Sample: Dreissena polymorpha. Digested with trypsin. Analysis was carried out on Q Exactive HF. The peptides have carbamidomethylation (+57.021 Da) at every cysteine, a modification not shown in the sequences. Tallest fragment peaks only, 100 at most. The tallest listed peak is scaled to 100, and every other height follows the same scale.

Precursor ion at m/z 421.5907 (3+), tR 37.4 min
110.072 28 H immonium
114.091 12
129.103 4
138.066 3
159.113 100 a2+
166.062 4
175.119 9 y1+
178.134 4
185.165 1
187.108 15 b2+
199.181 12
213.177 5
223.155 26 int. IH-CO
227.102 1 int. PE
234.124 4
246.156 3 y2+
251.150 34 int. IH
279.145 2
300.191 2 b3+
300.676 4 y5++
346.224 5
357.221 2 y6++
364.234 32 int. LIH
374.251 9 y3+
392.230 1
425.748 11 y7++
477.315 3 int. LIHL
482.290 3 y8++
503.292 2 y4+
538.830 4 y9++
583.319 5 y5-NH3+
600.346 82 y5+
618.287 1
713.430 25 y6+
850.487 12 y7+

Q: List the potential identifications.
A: SVLIHLPEKAR
Confidence in the match: secure
Other contenders: none

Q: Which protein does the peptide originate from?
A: Reelin (DPMN_004902, A0A9D4RW06), residues 296 to 306.